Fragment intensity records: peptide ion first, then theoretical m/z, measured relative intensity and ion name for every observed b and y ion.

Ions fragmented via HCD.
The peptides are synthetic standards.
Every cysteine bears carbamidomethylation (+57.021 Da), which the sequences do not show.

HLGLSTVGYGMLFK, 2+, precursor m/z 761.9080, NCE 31
147.113 : 0.16 = y1
251.150 : 1.00 = b2
294.181 : 0.26 = y2
308.172 : 0.13 = b3
407.265 : 0.09 = y3
421.256 : 0.15 = b4
493.259 : 0.07 = b10++
508.288 : 0.05 = b5
538.306 : 0.04 = y4
558.779 : 0.01 = b11++
595.327 : 0.13 = y5
609.336 : 0.02 = b6
693.378 : 0.01 = y13++
708.404 : 0.06 = b7
758.391 : 0.07 = y6
765.425 : 0.06 = b8
815.412 : 0.25 = y7
914.480 : 0.09 = y8
928.489 : 0.05 = b9
985.510 : 0.14 = b10
1015.528 : 0.09 = y9
1102.560 : 0.25 = y10
1116.551 : 0.20 = b11
1215.644 : 0.06 = y11
1229.635 : 0.15 = b12
1272.666 : 0.76 = y12
1376.703 : 0.05 = b13
1385.750 : 0.16 = y13

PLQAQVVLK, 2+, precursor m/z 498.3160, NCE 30
147.113 : 0.36 = y1
211.144 : 0.52 = b2
260.197 : 0.41 = y2
339.203 : 0.34 = b3
359.265 : 0.18 = y3
393.248 : 0.02 = y7++
410.240 : 0.07 = b4
449.790 : 0.07 = y8++
458.334 : 0.09 = y4
538.298 : 0.20 = b5
586.392 : 0.09 = y5
637.367 : 0.34 = b6
657.429 : 0.57 = y6
736.435 : 0.24 = b7
785.488 : 1.00 = y7
849.519 : 0.03 = b8
898.572 : 0.41 = y8

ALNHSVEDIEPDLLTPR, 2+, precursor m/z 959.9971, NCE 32
175.119 : 0.08 = y1
185.128 : 0.08 = b2
272.172 : 0.33 = y2
299.171 : 0.06 = b3
373.219 : 0.18 = y3
436.230 : 0.40 = b4
486.303 : 0.08 = y4
523.262 : 0.52 = b5
599.388 : 0.84 = y5
622.331 : 0.21 = b6
714.414 : 0.03 = y6
751.373 : 0.19 = b7
810.915 : 0.37 = y14++
811.467 : 1.00 = y7
866.400 : 0.30 = b8
867.936 : 0.13 = y15++
940.510 : 0.47 = y8
979.484 : 0.16 = b9
1053.594 : 0.56 = y9
1108.527 : 0.25 = b10
1168.621 : 0.48 = y10
1297.663 : 0.83 = y11
1320.607 : 0.08 = b12
1396.732 : 0.58 = y12
1433.691 : 0.02 = b13
1483.764 : 0.89 = y13
1546.775 : 0.02 = b14
1620.823 : 0.08 = y14
1647.822 : 0.03 = b15

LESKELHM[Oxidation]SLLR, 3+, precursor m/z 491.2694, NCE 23
243.134 : 0.25 = b2
419.227 : 0.06 = b7++
443.252 : 0.12 = y7++
488.319 : 0.06 = y4
492.745 : 0.06 = b8++
615.337 : 1.00 = y10++
635.354 : 0.06 = y5
679.858 : 0.25 = y11++

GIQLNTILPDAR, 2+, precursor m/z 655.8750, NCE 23
171.113 : 0.11 = b2
175.119 : 0.03 = y1
246.156 : 0.20 = y2
299.171 : 0.72 = b3
361.183 : 0.02 = y3
412.255 : 0.23 = b4
458.236 : 1.00 = y4
526.298 : 0.11 = b5
570.822 : 0.34 = y10++
571.320 : 0.71 = y5
627.346 : 0.13 = b6
684.404 : 0.30 = y6
740.430 : 0.12 = b7
785.452 : 0.27 = y7
853.514 : 0.15 = b8
899.495 : 0.41 = y8
1012.579 : 0.24 = y9
1140.637 : 0.03 = y10

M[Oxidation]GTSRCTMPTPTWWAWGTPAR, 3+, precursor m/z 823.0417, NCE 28
175.119 : 0.10 = y1
343.209 : 0.16 = y3
444.257 : 0.12 = y4
471.186 : 0.11 = b8++
501.278 : 0.45 = y5
570.236 : 0.18 = b10++
618.762 : 0.05 = b11++
664.830 : 0.16 = y11++
687.357 : 0.65 = y6
758.394 : 0.67 = y7
810.323 : 0.07 = b7
941.364 : 0.56 = b8
944.474 : 0.55 = y8
959.940 : 0.04 = y16++
1111.484 : 0.05 = b19++
1130.553 : 0.25 = y9
1139.464 : 0.35 = b10
1231.601 : 0.08 = y10
1328.653 : 1.00 = y11
1337.565 : 0.06 = b12
1523.644 : 0.05 = b13
1526.754 : 0.06 = y13